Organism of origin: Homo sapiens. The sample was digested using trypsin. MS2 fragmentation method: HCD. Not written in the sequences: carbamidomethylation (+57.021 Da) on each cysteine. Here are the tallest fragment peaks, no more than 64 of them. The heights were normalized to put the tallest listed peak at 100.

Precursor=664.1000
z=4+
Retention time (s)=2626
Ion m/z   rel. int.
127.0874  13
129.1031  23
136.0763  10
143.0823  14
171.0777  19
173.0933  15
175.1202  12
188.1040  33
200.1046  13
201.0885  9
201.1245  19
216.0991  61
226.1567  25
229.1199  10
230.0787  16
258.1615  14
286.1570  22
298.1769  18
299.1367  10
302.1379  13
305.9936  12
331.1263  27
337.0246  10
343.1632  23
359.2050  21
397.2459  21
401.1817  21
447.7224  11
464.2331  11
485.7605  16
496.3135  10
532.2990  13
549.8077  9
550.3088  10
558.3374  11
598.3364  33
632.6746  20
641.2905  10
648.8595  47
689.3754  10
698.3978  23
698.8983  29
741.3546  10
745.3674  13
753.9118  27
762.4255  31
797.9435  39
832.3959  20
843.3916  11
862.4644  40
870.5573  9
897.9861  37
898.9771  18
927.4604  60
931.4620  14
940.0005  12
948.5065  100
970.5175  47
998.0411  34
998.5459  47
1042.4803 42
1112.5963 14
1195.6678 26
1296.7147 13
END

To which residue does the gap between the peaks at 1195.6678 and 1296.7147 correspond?
The two peaks differ by 101.0469; this matches threonine (T), residue mass 101.0477.

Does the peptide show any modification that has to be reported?
Negative.

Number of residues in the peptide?
Residues: 24.

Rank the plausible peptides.
NTTNDLVTAEAQVTPKPWEAKPSR, probability 99%

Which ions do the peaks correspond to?
int TA (173.0933), y1 (175.1202), a2 (188.1040), int AQ (200.1046), int AE (201.0885), int VT (201.1245), b2 (216.0991), int PK (226.1567), int DL (229.1199), int ND (230.0787), int VTP (298.1769), b3-H2O (299.1367), int TAE (302.1379), int TND (331.1263), int NDL (343.1632), y3 (359.2050), y8 2+ (485.7605), y14 3+ (532.2990), y9 2+ (549.8077), y9 2+ M+1 (550.3088), y5 (558.3374), y10 2+ (598.3364), y17 3+ (632.6746), b6-H2O (641.2905), y11 2+ (648.8595), y12 2+ (698.3978), y12 2+ M+1 (698.8983), y13-NH3 2+ (753.9118), y13 2+ (762.4255), y14 2+ (797.9435), y15 2+ (862.4644), y16 2+ (897.9861), y17-NH3 2+ (940.0005), y17 2+ (948.5065), y8 (970.5175), y18 2+ (998.0411), y18 2+ M+1 (998.5459), b10-NH3 (1042.4803), y10 (1195.6678), y11 (1296.7147)